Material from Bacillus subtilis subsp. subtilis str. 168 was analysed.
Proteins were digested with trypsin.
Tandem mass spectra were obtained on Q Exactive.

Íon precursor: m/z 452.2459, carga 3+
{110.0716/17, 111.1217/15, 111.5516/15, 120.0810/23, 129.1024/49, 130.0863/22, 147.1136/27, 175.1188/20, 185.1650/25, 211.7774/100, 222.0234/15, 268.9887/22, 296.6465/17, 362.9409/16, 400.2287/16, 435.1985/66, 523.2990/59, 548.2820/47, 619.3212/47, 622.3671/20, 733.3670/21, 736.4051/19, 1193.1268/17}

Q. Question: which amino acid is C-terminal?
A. K = lysine.

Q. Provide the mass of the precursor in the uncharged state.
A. A neutral mass of 1353.716 Da follows from (m/z − 1.00728) × 3.

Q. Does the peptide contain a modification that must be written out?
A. No reportable modification.

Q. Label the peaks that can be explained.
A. y1 (147.1136), y4 (523.2990), y5 (622.3671), y6 (736.4051), b3 (435.1985), b4 (548.2820), b5 (619.3212), b6 (733.3670), y1-H2O (129.1024), y1-NH3 (130.0863)

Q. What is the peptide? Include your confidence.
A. RYDLANVGRYK 99%